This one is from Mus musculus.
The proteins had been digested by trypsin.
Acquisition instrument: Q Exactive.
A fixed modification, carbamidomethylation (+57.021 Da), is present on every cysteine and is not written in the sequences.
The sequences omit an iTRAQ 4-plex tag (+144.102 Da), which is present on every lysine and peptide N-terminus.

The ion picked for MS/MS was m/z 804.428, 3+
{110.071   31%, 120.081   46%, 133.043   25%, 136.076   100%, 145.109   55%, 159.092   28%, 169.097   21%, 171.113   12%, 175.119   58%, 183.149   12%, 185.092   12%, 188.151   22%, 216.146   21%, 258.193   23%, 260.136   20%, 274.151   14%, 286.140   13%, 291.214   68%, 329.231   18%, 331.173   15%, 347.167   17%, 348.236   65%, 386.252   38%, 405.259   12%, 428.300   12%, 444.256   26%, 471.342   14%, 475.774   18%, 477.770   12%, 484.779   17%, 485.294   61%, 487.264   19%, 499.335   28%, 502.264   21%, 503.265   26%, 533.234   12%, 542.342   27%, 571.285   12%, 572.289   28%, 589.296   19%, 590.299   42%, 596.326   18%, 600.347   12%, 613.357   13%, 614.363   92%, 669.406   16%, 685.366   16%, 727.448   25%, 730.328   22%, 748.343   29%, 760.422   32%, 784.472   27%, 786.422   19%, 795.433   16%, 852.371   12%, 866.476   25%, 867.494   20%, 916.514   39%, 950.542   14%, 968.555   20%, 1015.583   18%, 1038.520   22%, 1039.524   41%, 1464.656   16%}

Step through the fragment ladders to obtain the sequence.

With a charge of 3+, the precursor at m/z 804.428 amounts to 2410.262 Da as a neutral molecule.

Starting from water plus a proton (19.018), the y series reads from the C-terminus:
y1 291.214: +272.196 = K(+144.10)
y2 348.236: +57.022 = G
y3 485.294: +137.058 = H
y4 613.357: +128.063 = Q
y5 760.422: +147.065 = F
y 916.514: +156.092 = maybe R, or G + V; order not shown
y 1015.583: +99.069 = V
MH+ - last y ion: 1395.69 = a gap (residues unknown)

b series, N-terminal end first, starting from the mass of a proton (1.007):
b1 216.146: +215.139 = A with the terminal +144.10
b2 329.231: +113.085 = L/I
b3 386.252: +57.021 = G
b4 499.335: +113.083 = L/I
b5 614.363: +115.028 = D
b6 727.448: +113.085 = L/I
b7 784.472: +57.024 = G

b 784.472 plus y 1015.583 differs from the neutral mass plus two protons by 612.22 = a gap (residues unknown)

These singly charged ions give only part of the sequence: ALGLDLG<612.22>V<156.092>FQHGK. Read L as L or I.

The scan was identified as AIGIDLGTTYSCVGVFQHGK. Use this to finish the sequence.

612.22 Da is TTYSC(cam), whose residues add up to 612.221.
156.092 Da is GV, whose residues add up to 156.090.
Total: 2410.256 Da calculated, 2410.262 Da from the precursor.

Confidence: confident, 99%
Assignments:
immonium H 110.071
immonium F 120.081
immonium C(cam) 133.043
immonium Y 136.076
cleaved tag 145.109
internal IG 171.113
a1 188.151
b1 216.146
internal GID 286.140
y1 291.214
b2 329.231
y2 348.236
b3 386.252
a4 471.342
y3 485.294
b4 499.335
y4-17 596.326
y4 613.357
b5 614.363
b6 727.448
y5 760.422
b7 784.472
b8-18 867.494
y7 916.514
b9-18 968.555
y8 1015.583